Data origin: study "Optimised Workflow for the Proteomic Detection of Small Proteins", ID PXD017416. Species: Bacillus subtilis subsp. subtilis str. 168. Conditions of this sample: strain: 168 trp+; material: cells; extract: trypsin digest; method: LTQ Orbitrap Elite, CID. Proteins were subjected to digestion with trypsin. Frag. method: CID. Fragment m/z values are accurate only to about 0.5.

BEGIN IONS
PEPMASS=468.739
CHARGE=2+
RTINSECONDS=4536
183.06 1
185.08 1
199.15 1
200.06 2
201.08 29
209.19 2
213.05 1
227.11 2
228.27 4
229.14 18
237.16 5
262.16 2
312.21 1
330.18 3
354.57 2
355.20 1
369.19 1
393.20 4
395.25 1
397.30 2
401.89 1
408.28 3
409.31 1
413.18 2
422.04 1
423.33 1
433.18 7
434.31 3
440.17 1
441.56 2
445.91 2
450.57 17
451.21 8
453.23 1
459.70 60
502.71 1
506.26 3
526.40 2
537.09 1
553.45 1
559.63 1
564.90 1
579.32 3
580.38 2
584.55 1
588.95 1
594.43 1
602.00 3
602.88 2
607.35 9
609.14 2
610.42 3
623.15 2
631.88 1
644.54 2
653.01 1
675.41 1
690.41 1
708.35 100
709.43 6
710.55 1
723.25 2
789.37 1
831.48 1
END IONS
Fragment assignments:
m/z 262.16: y2
m/z 393.20: y3
m/z 506.26: y4
m/z 607.35: y5
m/z 708.35: y6
m/z 229.14: b2
m/z 330.18: b3
m/z 413.18: b4-H2O
m/z 201.08: a2
m/z 459.70: p-H2O++
m/z 709.43: y6 isotope
Likeliest peptide: DITTLMDK
Est. probability: 0.99
Mods: none | Share of listed intensity explained: 66% | Bond coverage: 5 of 7 | Taxon: Bacillus subtilis | Neutral mass: 935.463 Da